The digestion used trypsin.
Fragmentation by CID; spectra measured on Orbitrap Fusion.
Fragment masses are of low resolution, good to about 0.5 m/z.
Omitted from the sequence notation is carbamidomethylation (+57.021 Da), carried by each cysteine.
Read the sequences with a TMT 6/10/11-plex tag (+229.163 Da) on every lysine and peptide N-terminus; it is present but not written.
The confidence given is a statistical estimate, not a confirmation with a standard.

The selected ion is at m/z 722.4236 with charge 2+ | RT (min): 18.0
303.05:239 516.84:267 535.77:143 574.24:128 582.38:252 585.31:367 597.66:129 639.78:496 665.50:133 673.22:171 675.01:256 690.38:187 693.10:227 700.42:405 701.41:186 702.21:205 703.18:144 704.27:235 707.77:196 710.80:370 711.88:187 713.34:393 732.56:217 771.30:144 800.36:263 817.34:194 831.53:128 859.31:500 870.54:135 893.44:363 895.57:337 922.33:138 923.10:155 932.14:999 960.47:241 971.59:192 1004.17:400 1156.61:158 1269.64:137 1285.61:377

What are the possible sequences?
- GSVTVGETPVIR (almost certain, 99%)

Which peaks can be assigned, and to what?
y5 at 585.31 | y7 at 771.30 | y8 at 870.54 | y9 at 971.59 | y10^2 at 535.77 | b4 at 574.24 | b5 at 673.22 | b7 at 859.31 | b8 at 960.47 | b10 at 1156.61 | b11 at 1269.64 | precursor-18^2 at 713.34

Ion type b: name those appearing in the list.
b4, b5, b7, b8, b10 and b11.

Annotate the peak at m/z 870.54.
m/z 870.54, ion y8, the last 8 residues (VGETPVIR), charge 1+.